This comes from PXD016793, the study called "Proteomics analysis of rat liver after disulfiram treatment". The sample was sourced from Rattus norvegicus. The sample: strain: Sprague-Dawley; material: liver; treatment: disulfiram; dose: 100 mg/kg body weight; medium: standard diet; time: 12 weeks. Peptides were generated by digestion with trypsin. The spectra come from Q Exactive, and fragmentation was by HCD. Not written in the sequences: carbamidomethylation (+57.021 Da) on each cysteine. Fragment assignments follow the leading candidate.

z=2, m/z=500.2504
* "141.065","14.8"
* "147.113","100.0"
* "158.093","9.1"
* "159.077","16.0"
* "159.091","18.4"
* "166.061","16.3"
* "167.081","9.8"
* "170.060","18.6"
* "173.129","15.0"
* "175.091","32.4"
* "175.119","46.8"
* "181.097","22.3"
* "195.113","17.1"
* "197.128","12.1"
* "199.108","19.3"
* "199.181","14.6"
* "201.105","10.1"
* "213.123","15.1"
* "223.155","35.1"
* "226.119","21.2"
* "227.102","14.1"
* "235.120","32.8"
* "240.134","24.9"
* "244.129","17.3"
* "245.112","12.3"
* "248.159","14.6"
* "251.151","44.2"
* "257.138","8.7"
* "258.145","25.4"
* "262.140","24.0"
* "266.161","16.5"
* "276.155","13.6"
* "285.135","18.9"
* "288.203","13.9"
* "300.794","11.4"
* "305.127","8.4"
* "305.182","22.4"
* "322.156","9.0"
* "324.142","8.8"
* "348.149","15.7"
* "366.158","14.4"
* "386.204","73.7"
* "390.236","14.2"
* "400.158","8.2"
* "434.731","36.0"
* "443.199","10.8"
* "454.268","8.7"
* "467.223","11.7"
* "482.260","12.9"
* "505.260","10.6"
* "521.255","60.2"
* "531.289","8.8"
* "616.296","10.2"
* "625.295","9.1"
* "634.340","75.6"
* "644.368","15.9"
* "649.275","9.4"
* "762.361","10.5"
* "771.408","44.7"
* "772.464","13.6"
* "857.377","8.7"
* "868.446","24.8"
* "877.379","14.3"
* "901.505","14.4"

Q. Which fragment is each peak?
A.
y(1) +K 147.11
y(2) +T 248.16
y(3) +G 305.18
y(5) +SE 521.26
y(6) +L 634.34
y(7) +H 771.41
y(7)++ 386.20
y(8) +P 868.45
y(8)++ 434.73
b(3) +MPH 366.16
b(3)-H2O 348.15
a(2) 201.11
int. HLSE 467.22

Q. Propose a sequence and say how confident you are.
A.
* MPHLSEGTK | 99%

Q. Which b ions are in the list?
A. b3.